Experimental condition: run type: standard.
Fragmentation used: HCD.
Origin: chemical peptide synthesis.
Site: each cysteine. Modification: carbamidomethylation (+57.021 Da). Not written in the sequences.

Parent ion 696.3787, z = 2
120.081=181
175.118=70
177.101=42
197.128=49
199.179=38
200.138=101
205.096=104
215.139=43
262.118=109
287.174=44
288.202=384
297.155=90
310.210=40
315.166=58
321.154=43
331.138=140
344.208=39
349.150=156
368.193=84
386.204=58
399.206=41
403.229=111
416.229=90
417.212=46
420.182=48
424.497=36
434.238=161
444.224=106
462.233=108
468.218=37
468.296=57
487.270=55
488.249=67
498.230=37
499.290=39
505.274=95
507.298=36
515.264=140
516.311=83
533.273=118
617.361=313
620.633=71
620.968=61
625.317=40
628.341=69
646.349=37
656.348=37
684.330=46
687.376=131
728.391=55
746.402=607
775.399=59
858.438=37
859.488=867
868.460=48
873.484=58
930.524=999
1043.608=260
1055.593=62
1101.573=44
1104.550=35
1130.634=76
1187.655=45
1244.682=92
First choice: FGGSLALETLDLR
Estimated probability: 0.99
Elemental formula: C62H102N16O20 | Calculated mass: 1390.7456 Da | Error: -2.0 ppm | Intensity explained: 81% | Cleavages seen: 12 of 12 | Measured neutral mass: 1390.743 Da
Peak annotations: y8 930.524; y7 859.488; y6 746.402; y2 288.202; y5 617.361; y9 1043.608; Imm-F 120.081; a5 434.238; b4 349.150; b6-H2O 515.264; b4-H2O 331.138; p-H2O++ 687.376; b6 533.273; y3 403.229; b3 262.118; b5 462.233; b5-H2O 444.224; b2 205.096; a6 505.274; y12 1244.682; y4 516.311; y10 1130.634; y1 175.118; b7-H2O 628.341; b8 775.399; internal GGSL 315.166; y3-NH3 386.204; y6-H2O 728.391; internal TL-H2O 197.128; y11 1187.655; a4 321.154; internal TL 215.139; a2 177.101; y4-NH3 499.290; b9-H2O 858.438; b7 646.349; b11 1104.550